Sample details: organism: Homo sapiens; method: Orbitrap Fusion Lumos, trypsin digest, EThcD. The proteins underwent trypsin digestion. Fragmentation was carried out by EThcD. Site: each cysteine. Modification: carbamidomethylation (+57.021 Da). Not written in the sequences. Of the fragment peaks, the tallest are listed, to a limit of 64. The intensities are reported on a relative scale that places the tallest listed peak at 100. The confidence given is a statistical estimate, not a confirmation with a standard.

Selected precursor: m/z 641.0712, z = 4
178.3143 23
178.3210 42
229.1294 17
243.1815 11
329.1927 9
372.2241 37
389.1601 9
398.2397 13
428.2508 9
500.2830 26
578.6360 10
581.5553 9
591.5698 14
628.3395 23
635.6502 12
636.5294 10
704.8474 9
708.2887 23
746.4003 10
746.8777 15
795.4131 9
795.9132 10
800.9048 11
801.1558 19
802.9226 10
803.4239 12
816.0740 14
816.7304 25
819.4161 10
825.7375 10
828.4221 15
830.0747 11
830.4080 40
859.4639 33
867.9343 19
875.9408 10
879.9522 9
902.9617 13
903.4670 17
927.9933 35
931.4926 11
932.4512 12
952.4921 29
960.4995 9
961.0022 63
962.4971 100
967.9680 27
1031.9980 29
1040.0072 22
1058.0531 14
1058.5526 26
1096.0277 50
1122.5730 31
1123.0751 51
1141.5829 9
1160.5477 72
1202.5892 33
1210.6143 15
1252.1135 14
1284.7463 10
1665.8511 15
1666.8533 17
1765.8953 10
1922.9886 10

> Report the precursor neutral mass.
2560.256 Da [(m/z − 1.00728) × 4].

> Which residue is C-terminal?
R, arginine.

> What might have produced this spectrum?
* KPEQQAELAEHVLNLHYPECR: 99%

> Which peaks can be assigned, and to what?
875.9408 [y14++] | 1040.0072 [y17++] | 708.2887 [z5] | 867.9343 [z14++] | 932.4512 [z15++] | 967.9680 [z16++] | 1031.9980 [z17++] | 1096.0277 [z18++] | 1160.5477 [z19++] | 243.1815 [c2] | 372.2241 [c3] | 500.2830 [c4] | 628.3395 [c5] | 828.4221 [c7] | 1141.5829 [c10] | 802.9226 [c14++] | 859.4639 [c15++] | 927.9933 [c16++] | 1058.0531 [c18++] | 1122.5730 [c19++] | 1202.5892 [c20++] | 803.4239 [c14++ M+1] | 1058.5526 [c18++ M+1] | 1123.0751 [c19++ M+1]

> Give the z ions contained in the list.
z5, z14, z15, z16, z17, z18 and z19.